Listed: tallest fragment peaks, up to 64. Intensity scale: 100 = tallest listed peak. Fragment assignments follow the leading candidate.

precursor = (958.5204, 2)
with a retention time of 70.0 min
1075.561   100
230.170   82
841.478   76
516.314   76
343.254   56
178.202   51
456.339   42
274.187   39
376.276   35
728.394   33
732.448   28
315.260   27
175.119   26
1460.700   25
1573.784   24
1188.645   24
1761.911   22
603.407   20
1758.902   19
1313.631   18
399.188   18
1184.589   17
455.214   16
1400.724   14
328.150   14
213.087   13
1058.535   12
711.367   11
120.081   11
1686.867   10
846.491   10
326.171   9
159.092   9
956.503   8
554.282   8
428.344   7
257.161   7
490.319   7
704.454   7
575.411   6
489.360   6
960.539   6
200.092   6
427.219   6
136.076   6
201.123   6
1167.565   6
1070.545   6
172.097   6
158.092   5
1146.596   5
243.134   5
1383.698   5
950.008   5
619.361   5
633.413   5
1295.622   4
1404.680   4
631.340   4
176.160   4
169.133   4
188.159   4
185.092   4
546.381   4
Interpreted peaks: 175.119 is y1, 274.187 is y2, 516.314 is y4, 631.340 is y5, 728.394 is y6, 841.478 is y7, 956.503 is y8, 1070.545 is y9, 1184.589 is y10, 1313.631 is y11, 1460.700 is y12, 1573.784 is y13, 343.254 is b1, 456.339 is b2, 603.407 is b3, 732.448 is b4, 846.491 is b5, 960.539 is b6, 1075.561 is b7, 1188.645 is b8, 1400.724 is b10, 158.092 is y1-NH3, 257.161 is y2-NH3, 711.367 is y6-NH3, 1167.565 is y10-NH3, 1295.622 is y11-H2O, 1058.535 is b7-NH3, 1383.698 is b10-NH3, 315.260 is a1, 428.344 is a2, 575.411 is a3, 704.454 is a4, 950.008 is parent-NH3++, 185.092 is int PD-CO, 213.087 is int PD, 243.134 is int LE, 326.171 is int DIP, 455.214 is int PDLE, 554.282 is int PDLEV, 120.081 is immonium F, 230.170 is cleaved tag
Putative IDs:
1. [TMT6plex]-LLFENNDIPDLEVR (0.99)
Intensity explained: 78%
Bonds covered: 12 of 13
Protein: Antiviral innate immune response effector IFIT1 (Ifit1, Q64282)
Position in protein: 25-38
Organism: Mus musculus
Neutral mass: 1915.026 Da
Order not shown by the fragments: L11-E12

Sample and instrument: Sample origin: Mus musculus. Experimental condition: run type: fraction series; material: liver; genotype: Hlcs floxed; time: 24 h fasted; tmt mix: eGFP-injected control and iCre-injected Hlcs liver knockout; fraction: 3. Protein cleavage by trypsin. Instrument: Orbitrap Fusion Lumos (fragmentation by HCD).